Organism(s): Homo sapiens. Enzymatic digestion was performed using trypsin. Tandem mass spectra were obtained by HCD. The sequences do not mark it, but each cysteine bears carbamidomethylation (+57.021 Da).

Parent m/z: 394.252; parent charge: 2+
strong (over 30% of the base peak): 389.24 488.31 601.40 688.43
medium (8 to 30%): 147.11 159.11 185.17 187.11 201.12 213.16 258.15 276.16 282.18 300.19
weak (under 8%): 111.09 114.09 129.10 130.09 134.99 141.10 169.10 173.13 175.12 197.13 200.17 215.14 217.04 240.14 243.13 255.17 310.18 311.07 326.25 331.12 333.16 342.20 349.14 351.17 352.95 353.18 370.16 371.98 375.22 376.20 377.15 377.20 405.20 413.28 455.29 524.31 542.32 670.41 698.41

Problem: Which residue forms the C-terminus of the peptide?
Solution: Lysine (K).

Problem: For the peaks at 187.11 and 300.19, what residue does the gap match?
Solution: The interval measures 113.08 and matches leucine or isoleucine (L/I), residue mass 113.08.

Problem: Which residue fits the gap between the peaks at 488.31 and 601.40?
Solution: Difference 113.09, in line with leucine or isoleucine (L/I) (residue mass 113.08).

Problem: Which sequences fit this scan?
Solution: VSLVLEK (very high, 99%)

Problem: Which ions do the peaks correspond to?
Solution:
m/z 688.43: y6
m/z 601.40: y5
m/z 389.24: y3
m/z 488.31: y4
m/z 159.11: a2
m/z 300.19: b3
m/z 276.16: y2
m/z 187.11: b2
m/z 258.15: y2-H2O
m/z 213.16: int LV
m/z 147.11: y1
m/z 201.12: int SL
m/z 282.18: b3-H2O
m/z 185.17: int LV-CO
m/z 670.41: y6-H2O
m/z 243.13: int LE
m/z 129.10: y1-H2O
m/z 173.13: int SL-CO
m/z 413.28: int SLVL
m/z 130.09: y1-NH3
m/z 342.20: int VLE
m/z 455.29: int LVLE
m/z 326.25: int LVL
m/z 215.14: int LE-CO
m/z 169.10: b2-H2O